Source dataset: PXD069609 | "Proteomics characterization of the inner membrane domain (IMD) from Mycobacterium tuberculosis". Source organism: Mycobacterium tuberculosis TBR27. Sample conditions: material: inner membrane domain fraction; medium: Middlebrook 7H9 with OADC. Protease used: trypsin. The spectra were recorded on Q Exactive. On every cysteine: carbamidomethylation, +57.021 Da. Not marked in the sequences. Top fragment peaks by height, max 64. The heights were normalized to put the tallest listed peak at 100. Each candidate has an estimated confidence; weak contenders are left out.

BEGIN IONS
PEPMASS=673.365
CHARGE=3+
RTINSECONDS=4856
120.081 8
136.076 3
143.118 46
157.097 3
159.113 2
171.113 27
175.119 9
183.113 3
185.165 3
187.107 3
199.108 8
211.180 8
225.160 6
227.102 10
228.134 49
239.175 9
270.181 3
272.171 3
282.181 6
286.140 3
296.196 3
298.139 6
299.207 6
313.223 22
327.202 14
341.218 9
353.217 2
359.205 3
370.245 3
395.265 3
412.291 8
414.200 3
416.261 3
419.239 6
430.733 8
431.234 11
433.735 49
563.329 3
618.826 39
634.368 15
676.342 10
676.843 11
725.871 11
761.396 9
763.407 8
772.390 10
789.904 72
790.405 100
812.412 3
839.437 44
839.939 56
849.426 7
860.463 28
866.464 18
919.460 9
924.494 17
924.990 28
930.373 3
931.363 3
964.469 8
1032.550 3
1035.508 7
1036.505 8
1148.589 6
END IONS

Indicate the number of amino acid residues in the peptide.
It contains 20 residues.

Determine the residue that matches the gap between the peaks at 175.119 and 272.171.
The observed gap, 97.052, agrees with the residue mass of proline (P), 97.053.

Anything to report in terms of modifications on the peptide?
None.

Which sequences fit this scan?
GIGLVGAVDALADAGYRFPR - high

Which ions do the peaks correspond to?
y15^2 iso1 at 790.405, y15^2 at 789.904, y16^2 iso1 at 839.939, b3 at 228.134, y7^2 at 433.735, a2 at 143.118, y16^2 at 839.437, y11^2 at 618.826, y18^2 iso1 at 924.990, b2 at 171.113, a4 at 313.223, y7 at 866.464, y18^2 at 924.494, GLVG internal at 327.202, y12^2 iso1 at 676.843, y13^2 at 725.871, y12^2 at 676.342, y14^2 at 761.396, b4 at 341.218, y1 at 175.119, imm(F) at 120.081, y9-NH3 iso1 at 1036.505, y8-NH3 at 964.469, y9-NH3 at 1035.508, y3 at 419.239, y10-NH3 at 1148.589, AVD internal at 286.140, VG internal at 157.097, GLV internal at 270.181, y2 at 272.171, imm(Y) at 136.076

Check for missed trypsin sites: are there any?
The chain stayed uncut after R17, which makes 1.

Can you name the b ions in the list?
b2, b3 and b4.

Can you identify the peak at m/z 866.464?
The peak at m/z 866.464 belongs to y7, i.e. the last 7 residues (AGYRFPR), charge 1+.